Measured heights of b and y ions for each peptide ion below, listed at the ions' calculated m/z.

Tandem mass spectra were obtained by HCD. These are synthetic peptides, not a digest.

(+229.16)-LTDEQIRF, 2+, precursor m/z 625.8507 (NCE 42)
[166.086:5] "y1"
[322.187:13] "y2"
[343.254:32] "b1"
[435.271:9] "y3"
[444.302:15] "b2"
[543.311:9] "b7++"
[559.329:100] "b3"
[563.330:20] "y4"
[688.371:58] "b4"
[692.373:58] "y5"
[807.400:8] "y6"
[816.430:51] "b5"
[908.447:18] "y7"
[929.514:13] "b6"

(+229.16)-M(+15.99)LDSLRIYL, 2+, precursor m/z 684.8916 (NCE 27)
[295.165:19] "y2"
[377.206:16] "b1"
[481.271:38] "b6++"
[490.290:7] "b2"
[537.813:21] "b7++"
[564.350:3] "y4"
[605.317:82] "b3"
[619.344:50] "b8++"
[692.349:7] "b4"
[764.466:100] "y6"
[805.433:5] "b5"
[879.493:8] "y7"
[992.578:11] "y8"

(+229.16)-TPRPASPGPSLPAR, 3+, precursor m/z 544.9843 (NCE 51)
[172.108:2] "y3++"
[175.119:100] "y1"
[246.156:5] "y2"
[292.690:9] "b3++"
[320.692:5] "y6++"
[331.218:99] "b1"
[341.216:2] "b4++"
[343.209:40] "y3"
[376.734:4] "b5++"
[420.250:13] "b6++"
[456.293:13] "y4"
[468.777:2] "b7++"
[497.288:36] "b8++"
[543.325:20] "y5"
[545.814:6] "b9++"
[584.372:3] "b3"
[589.330:11] "b10++"
[640.378:15] "y6"
[651.867:2] "y13++"
[697.399:28] "y7"
[794.452:31] "y8"
[839.494:4] "b6"
[881.484:8] "y9"
[952.521:6] "y10"
[993.568:9] "b8"
[1049.574:16] "y11"
[1177.653:1] "b10"

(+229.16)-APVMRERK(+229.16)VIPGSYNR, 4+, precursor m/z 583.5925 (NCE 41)
[175.119:100] "y1"
[289.162:5] "y2"
[301.207:33] "b1"
[347.169:5] "y6++"
[392.739:10] "b5++"
[398.260:3] "b2"
[452.225:2] "y3"
[457.260:4] "b6++"
[473.619:3] "y10+++"
[476.295:8] "b8+++"
[497.328:17] "b3"
[509.318:6] "b9+++"
[535.311:16] "b7++"
[547.013:6] "b10+++"
[596.279:10] "y5"
[627.382:7] "b13+++"
[628.369:8] "b4"
[631.875:11] "y9++"
[677.721:12] "y15+++"
[681.736:7] "b14+++"
[693.331:65] "y6"
[709.925:5] "y10++"
[719.750:65] "b15+++"
[774.446:5] "y11++"
[806.416:8] "y7"
[905.484:8] "y8"
[913.513:3] "b6"

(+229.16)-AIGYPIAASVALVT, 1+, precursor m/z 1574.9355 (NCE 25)
[301.207:4] "b1"
[414.291:11] "b2"
[471.313:7] "b3"
[634.376:49] "b4"
[731.429:3] "y8"
[844.513:30] "y9"
[915.550:33] "b7"
[941.567:8] "y10"
[986.587:41] "b8"
[1073.619:25] "b9"
[1104.630:1] "y11"
[1161.651:2] "y12"
[1172.688:44] "b10"
[1243.725:55] "b11"
[1274.735:1] "y13"
[1356.809:78] "b12"
[1455.877:100] "b13"

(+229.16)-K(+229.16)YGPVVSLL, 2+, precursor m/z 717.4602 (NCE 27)
[245.186:4] "y2"
[332.218:2] "y3"
[431.286:2] "y4"
[452.786:1] "b4++"
[502.321:24] "b5++"
[551.855:69] "b6++"
[587.428:4] "b1"
[595.371:69] "b7++"
[627.408:1] "y6"
[651.913:100] "b8++"
[684.429:1] "y7"
[750.491:2] "b2"
[807.513:2] "b3"
[847.492:1] "y8"
[1003.634:4] "b5"
[1102.703:5] "b6"
[1189.734:3] "b7"

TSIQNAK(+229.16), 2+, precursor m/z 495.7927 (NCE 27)
[189.087:16] "b2"
[302.171:8] "b3"
[345.211:46] "y4++"
[376.276:80] "y1"
[401.753:28] "y5++"
[430.230:15] "b4"
[447.313:50] "y2"
[561.356:100] "y3"
[615.310:6] "b6"
[689.414:65] "y4"
[802.498:6] "y5"

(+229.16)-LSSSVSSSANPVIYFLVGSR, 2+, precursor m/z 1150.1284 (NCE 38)
[175.119:25] "y1"
[262.151:5] "y2"
[319.172:23] "y3"
[343.254:100] "b1"
[418.241:17] "y4"
[430.286:45] "b2"
[517.318:32] "b3"
[531.325:15] "y5"
[604.350:66] "b4"
[678.393:18] "y6"
[703.419:44] "b5"
[790.451:28] "b6"
[841.457:31] "y7"
[877.483:17] "b7"
[954.541:13] "y8"
[964.515:18] "b8"
[1035.552:17] "b9"
[1053.609:4] "y9"
[1149.595:60] "b10"
[1246.648:4] "b11"
[1264.705:12] "y11"
[1335.742:8] "y12"
[1345.716:10] "b12"
[1422.774:10] "y13"
[1458.800:5] "b13"
[1509.806:11] "y14"
[1596.838:21] "y15"
[1621.864:2] "b14"
[1695.906:5] "y16"
[1782.938:4] "y17"
[1869.970:3] "y18"
[1957.003:5] "y19"

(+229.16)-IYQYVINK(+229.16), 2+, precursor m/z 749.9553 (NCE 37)
[343.254:100] "b1"
[376.276:69] "y1"
[490.319:52] "y2"
[506.318:54] "b2"
[603.403:60] "y3"
[634.376:64] "b3"
[702.471:39] "y4"
[797.440:68] "b4"
[865.534:38] "y5"
[896.508:54] "b5"
[993.593:23] "y6"
[1009.592:23] "b6"
[1156.656:48] "y7"